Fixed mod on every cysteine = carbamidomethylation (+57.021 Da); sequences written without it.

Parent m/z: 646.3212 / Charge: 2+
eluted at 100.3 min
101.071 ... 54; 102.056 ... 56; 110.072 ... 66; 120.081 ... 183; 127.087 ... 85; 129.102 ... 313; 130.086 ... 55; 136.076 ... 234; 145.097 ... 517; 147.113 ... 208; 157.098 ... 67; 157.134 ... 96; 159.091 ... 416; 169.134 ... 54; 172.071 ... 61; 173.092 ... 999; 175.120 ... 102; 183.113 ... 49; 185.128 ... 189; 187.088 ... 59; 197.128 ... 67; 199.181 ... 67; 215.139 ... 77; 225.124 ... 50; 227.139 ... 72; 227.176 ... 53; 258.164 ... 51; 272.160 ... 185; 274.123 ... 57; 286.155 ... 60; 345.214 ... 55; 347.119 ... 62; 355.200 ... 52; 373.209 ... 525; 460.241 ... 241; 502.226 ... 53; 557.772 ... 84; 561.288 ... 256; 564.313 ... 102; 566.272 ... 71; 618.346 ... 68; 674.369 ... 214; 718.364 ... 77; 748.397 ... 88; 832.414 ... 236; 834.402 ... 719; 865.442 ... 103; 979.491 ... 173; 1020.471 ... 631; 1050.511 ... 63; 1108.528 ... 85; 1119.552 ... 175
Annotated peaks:
* 102.056 = E immonium
* 129.102 = y1-H2O
* 130.086 = y1-NH3
* 145.097 = a2
* 147.113 = y1
* 159.091 = W immonium
* 173.092 = b2
* 197.128 = internal LT-H2O
* 215.139 = internal LT
* 272.160 = b3
* 274.123 = internal CL
* 286.155 = internal VW
* 347.119 = internal WC
* 355.200 = y3-H2O
* 373.209 = y3
* 460.241 = y4
* 502.226 = y8-NH3++
* 561.288 = y5
* 674.369 = y6
* 834.402 = y7
* 1020.471 = y8
* 1119.552 = y9
Candidates, best first:
- TAVWCLTSPEK [confident]
Modifications: only the fixed ones
Intensity explained: 68%
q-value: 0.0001
Precursor neutral mass: 1290.628 Da
Residues the ladder does not order: T1-A2, P9-E10

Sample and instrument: Digestion: trypsin. Instrument: Q Exactive.